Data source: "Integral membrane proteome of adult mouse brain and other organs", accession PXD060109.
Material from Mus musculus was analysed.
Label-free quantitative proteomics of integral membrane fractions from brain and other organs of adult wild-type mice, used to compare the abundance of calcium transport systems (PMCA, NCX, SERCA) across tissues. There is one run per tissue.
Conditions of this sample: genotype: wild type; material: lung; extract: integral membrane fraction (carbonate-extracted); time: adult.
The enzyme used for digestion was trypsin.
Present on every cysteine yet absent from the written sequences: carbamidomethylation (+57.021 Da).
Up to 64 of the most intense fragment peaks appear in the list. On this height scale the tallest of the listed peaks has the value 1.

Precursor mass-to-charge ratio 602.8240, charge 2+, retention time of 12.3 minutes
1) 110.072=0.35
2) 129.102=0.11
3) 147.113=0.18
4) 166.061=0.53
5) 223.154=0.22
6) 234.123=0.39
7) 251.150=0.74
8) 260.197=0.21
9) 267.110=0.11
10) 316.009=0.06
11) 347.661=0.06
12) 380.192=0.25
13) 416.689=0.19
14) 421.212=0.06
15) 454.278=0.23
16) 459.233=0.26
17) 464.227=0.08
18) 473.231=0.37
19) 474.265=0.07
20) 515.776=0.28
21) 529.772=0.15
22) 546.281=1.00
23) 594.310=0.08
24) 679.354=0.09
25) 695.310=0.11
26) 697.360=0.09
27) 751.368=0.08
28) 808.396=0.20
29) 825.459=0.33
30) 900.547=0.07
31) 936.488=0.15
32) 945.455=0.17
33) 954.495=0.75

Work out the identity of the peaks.
147.113 y1 +K | 260.197 y2 +I | 454.278 y4 +GH | 697.360 y6 +QD | 825.459 y7 +K | 954.495 y8 +E | 546.281 y9++ +H | 251.150 b2 +IH | 380.192 b3 +E | 751.368 b6 +KQD | 808.396 b7 +G | 945.455 b8 +H | 473.231 b8++ | 529.772 b9++ +I | 129.102 y1-H2O | 679.354 y6-H2O | 936.488 y8-H2O | 464.227 b8-H2O++ | 223.154 a2 | 594.310 p-NH3++ | 267.110 internal HE | 110.072 H immonium

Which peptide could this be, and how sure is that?
1. IHEKQDGHIK, 99%

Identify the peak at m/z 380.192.
You are looking at b3 at m/z 380.192, which corresponds to the first 3 residues (IHE), charge 1+.

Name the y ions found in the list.
y1, y2, y4, y6, y7, y8 and y9.

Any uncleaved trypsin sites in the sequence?
After K4; 1 in total.